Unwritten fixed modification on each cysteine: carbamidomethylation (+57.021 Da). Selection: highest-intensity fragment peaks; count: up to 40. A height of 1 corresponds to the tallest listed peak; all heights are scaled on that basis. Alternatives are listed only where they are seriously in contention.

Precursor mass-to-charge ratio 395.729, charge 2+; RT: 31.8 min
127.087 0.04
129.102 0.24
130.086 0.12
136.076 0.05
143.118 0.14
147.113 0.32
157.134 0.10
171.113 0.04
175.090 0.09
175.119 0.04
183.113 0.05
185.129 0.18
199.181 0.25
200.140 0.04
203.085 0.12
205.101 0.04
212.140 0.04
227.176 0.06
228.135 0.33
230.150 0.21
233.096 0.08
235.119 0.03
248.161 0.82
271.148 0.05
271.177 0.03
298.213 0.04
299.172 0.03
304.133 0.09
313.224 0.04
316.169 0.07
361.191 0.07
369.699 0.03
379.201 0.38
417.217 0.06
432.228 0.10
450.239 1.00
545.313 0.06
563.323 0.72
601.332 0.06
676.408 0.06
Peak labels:
147.113	y1 +K
248.161	y2 +T
379.201	y3 +M
450.239	y4 +A
563.323	y5 +I
676.408	y6 +L
228.135	b3 +GGL
129.102	y1-18
130.086	y1-17
230.150	y2-18
361.191	y3-18
432.228	y4-18
545.313	y5-18
200.140	a3
143.118	internal-GL-28
157.134	internal-IA-28
171.113	internal-GL
175.090	internal-AM-28
185.129	internal-IA
199.181	internal-LI-28
203.085	internal-AM
205.101	internal-MT-28
227.176	internal-LI
233.096	internal-MT
298.213	internal-LIA
304.133	internal-AMT
316.169	internal-IAM
417.217	internal-IAMT
Hits:
* GGLIAMTK (confidence 99%)
Formula: C34H63N9O10S
Explained intensity: 92%
Bond coverage: 6 of 7
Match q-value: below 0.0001
Protein's organism: Sulfurospirillum multivorans
Residues whose order the peaks leave open: none

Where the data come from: Species in the dataset: Sulfurospirillum multivorans and Sulfurospirillum cavolei NBRC 109482. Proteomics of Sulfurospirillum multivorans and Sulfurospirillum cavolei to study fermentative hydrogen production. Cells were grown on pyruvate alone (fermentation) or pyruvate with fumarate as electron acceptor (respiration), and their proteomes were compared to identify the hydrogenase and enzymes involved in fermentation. Sample conditions: material: cells; extract: crude extract, short SDS gel cleanup. Digest: trypsin. Data were collected with HCD fragmentation on Orbitrap Fusion.